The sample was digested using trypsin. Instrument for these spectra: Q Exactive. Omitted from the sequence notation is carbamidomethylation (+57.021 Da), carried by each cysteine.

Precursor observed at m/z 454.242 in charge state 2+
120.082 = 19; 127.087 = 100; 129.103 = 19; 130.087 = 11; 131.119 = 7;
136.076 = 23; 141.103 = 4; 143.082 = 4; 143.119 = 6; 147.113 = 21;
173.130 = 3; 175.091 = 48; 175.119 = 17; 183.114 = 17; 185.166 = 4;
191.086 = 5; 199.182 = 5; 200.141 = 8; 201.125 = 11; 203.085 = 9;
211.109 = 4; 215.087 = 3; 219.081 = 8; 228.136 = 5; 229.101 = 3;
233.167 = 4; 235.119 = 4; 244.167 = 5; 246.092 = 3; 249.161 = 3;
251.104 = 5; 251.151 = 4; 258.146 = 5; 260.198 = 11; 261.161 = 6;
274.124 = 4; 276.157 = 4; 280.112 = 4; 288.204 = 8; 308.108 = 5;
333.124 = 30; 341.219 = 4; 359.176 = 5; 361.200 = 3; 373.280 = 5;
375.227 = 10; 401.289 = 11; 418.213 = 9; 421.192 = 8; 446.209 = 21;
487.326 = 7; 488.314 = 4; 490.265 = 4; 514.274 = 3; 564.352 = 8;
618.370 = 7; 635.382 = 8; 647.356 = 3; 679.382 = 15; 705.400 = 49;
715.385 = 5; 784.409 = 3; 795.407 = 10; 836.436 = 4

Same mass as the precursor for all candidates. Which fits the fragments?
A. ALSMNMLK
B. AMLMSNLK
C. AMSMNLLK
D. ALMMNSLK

Option C. The b and y ion matches total 3 for A, 5 for B, 9 for C and 3 for D.

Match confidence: very high
Assigned peaks:
  129.103 y1-H2O
  130.087 y1-NH3
  147.113 y1
  175.091 a2
  203.085 b2
  244.167 y4++
  260.198 y2
  333.124 internal-SMN
  341.219 internal-NLL
  359.176 internal-MNL
  373.280 y3
  446.209 internal-SMNL
  487.326 y4
  618.370 y5
  705.400 y6
  836.436 y7